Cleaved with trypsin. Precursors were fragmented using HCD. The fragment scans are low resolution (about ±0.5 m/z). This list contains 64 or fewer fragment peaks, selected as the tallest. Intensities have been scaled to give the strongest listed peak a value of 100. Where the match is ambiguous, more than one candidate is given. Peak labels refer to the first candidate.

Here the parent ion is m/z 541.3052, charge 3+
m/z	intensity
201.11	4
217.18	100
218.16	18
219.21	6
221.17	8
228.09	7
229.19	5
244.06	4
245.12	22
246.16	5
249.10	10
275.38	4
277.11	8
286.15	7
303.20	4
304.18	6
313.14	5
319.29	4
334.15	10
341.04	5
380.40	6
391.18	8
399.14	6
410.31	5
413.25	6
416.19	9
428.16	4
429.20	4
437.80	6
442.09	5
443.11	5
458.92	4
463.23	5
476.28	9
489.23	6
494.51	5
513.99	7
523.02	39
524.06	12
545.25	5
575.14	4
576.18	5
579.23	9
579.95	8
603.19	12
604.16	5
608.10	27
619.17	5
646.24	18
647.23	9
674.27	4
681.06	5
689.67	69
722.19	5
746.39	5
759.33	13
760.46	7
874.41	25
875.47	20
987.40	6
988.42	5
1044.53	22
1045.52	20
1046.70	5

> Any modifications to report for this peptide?
No reportable modification.

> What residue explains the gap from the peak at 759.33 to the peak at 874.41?
A residue mass of 115.03, that of aspartate (D), matches the observed gap of 115.08.

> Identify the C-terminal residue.
R = arginine.

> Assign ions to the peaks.
y2 +KR = 303.20 | y3 +L = 416.19 | y4 +E = 545.25 | y5 +T = 646.24 | y6 +I = 759.33 | y7 +D = 874.41 | y7(2+) = 437.80 | y9 +GL = 1044.53 | y9(2+) = 523.02 | y10(2+) +I = 579.23 | y11(2+) +G = 608.10 | y12(2+) +Y = 689.67 | b2 +MI = 245.12 | y3-NH3 = 399.14 | a2 = 217.18 | y5+i = 647.23 | y6+i = 760.46

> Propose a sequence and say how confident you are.
MIYGIGLDITELKR
Assignment confidence: near certain
Also possible: -

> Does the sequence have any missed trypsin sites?
1 skipped, after K13.

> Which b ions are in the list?
b2.